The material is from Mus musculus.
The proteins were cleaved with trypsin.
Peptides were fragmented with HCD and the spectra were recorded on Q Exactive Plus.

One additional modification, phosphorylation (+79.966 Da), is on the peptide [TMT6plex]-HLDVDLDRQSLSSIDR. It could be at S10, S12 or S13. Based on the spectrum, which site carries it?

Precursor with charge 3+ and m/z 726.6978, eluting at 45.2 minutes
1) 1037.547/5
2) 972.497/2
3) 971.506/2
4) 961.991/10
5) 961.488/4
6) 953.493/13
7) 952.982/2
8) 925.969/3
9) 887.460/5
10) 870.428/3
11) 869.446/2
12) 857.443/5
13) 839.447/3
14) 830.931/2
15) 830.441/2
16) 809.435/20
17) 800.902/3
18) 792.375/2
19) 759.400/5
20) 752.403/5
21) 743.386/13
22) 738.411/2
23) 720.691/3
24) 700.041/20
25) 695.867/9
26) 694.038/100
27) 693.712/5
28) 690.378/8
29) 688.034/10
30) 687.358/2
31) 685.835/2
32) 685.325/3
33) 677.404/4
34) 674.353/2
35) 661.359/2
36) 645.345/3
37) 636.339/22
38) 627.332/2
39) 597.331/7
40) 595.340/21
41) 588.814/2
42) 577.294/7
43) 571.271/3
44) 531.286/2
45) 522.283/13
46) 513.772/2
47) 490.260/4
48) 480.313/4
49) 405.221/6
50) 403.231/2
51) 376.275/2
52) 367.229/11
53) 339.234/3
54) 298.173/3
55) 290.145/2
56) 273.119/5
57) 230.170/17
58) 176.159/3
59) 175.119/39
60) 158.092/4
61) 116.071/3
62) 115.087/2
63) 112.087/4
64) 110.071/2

S10, not S12, is consistent with y5 at 577.294 and y6 at 690.378. Judged by y4 at 490.260, y5 at 577.294 and y6 at 690.378, the fit is to S10 and not to S13. So it is S10: [TMT6plex]-HLDVDLDRQS[Phospho]LSSIDR.

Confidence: 99%
Peak assignments: 175.12 y1; 290.15 y2; 403.23 y3; 490.26 y4; 577.29 y5; 690.38 y6; 571.27 y9^2+; 685.33 y11^2+; 792.38 y13^2+; 367.23 b1; 480.31 b2; 595.34 b3; 298.17 b3^2+; 809.44 b5; 405.22 b5^2+; 1037.55 b7; 597.33 b8^2+; 661.36 b9^2+; 158.09 y1-NH3; 273.12 y2-NH3; 759.40 y7-H3PO4; 887.46 y8-H3PO4; 522.28 y9-H3PO4^2+; 636.34 y11-H3PO4^2+; 743.39 y13-H3PO4^2+; 800.90 y14-H3PO4^2+; 857.44 y15-H3PO4^2+; 588.81 b8-NH3^2+; 695.87 b10-H3PO4^2+; 752.40 b11-H3PO4^2+; 839.45 b13-H3PO4^2+; 953.49 b15-H3PO4^2+; 339.23 a1; 694.04 prec-H3PO4^3+; 720.69 prec-H2O^3+; 110.07 H immonium; 112.09 R-NH3 immonium; 230.17 cleaved tag